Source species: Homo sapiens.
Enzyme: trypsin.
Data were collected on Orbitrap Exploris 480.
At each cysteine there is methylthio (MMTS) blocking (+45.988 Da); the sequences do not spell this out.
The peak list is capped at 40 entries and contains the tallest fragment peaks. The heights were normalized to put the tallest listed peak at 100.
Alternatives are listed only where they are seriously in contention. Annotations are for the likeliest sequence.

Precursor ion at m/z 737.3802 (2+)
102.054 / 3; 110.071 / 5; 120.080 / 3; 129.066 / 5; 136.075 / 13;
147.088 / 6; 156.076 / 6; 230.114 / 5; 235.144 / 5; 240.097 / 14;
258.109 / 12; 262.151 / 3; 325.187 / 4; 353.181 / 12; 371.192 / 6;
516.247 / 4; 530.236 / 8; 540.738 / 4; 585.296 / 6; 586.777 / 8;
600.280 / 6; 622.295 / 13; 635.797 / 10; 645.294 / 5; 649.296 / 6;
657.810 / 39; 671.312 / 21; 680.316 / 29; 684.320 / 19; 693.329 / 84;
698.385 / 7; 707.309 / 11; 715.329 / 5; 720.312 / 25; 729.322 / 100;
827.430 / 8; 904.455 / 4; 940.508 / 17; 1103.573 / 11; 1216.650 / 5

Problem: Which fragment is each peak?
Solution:
156.08: y1 +H
585.30: y5
698.39: y6 +L
827.43: y7 +E
940.51: y8 +L
1103.57: y9 +Y
1216.65: y10 +L
258.11: b2 +EQ
371.19: b3 +L
240.10: b2-18
353.18: b3-18
516.25: b4-18
102.05: a1
230.11: a2
110.07: immonium H
136.08: immonium Y

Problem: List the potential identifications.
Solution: EQLYLELSQLTH, 0.99

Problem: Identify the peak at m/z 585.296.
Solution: m/z 585.296 is labelled y5, which refers to the last 5 residues (SQLTH), charge 1+.

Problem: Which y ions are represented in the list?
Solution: y1, y5, y6, y7, y8, y9 and y10.

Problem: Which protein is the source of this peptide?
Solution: Mucin-16 (MUC16, Q8WXI7), residues 13876 to 13887.

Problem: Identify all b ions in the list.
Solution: b2 and b3.